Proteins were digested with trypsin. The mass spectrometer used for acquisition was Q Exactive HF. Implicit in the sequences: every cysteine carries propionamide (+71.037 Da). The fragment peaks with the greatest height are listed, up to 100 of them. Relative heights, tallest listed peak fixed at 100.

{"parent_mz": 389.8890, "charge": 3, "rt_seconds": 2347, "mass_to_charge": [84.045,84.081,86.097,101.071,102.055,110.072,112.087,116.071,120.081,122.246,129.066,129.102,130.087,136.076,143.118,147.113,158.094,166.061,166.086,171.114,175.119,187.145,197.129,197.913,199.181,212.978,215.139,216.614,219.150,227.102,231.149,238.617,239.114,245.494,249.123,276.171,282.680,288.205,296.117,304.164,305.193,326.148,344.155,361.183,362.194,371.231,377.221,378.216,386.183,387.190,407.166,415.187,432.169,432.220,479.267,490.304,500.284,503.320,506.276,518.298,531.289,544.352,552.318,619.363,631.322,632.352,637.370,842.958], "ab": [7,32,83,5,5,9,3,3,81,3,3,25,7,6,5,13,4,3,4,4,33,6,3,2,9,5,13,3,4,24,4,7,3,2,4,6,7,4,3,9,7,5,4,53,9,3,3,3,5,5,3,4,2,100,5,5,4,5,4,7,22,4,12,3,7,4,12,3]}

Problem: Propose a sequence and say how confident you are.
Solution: FKTLFVAGER
How sure: near certain

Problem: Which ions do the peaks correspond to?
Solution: y(1) +R (175.119), y(2) +E (304.164), y(3) +G (361.183), y(4) +A (432.220), y(4)^2+ (216.614), y(5) +V (531.289), b(2) +FK (276.171), b(3) +T (377.221), b(4) +L (490.304), b(5) +F (637.370), y(1)-NH3 (158.094), y(3)-NH3 (344.155), b(5)-H2O (619.363), AG-CO internal (101.071), AG internal (129.066), VA-CO internal (143.118), VA internal (171.114), TL-CO internal (187.145), TL-H2O internal (197.129), TL internal (215.139), E-H2O immonium (84.045), K-NH3 immonium (84.081), L/I immonium (86.097), E immonium (102.055), R-NH3 immonium (112.087), F immonium (120.081)